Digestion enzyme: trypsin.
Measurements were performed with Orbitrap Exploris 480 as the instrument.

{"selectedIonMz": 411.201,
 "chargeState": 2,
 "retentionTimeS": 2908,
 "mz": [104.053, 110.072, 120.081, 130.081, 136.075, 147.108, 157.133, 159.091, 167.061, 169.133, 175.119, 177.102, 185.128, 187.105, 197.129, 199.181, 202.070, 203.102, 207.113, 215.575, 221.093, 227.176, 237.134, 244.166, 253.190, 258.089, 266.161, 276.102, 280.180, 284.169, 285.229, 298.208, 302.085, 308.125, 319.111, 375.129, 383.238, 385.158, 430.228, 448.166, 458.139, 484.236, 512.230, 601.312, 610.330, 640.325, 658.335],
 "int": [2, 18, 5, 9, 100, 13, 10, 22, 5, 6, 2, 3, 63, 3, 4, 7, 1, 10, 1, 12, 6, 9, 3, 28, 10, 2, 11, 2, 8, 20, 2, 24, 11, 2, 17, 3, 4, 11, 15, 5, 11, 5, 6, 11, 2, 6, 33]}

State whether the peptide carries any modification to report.
No modification to report.

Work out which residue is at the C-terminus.
K = lysine.

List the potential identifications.
YGSMVHK - 95%

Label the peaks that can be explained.
- 136.08: immonium Y
- 658.34: y(6)
- 284.17: y(2)
- 110.07: immonium H
- 601.31: y(5)
- 266.16: y(2)-H2O
- 640.33: y(6)-H2O
- 221.09: b(2)
- 383.24: y(3)
- 308.13: b(3)
- 258.09: int GSM-H2O
- 104.05: immonium M
- 276.10: int GSM

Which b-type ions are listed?
b2 and b3.

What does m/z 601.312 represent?
For m/z 601.312, the assignment is y(5): the last 5 residues (SMVHK), charge 1+.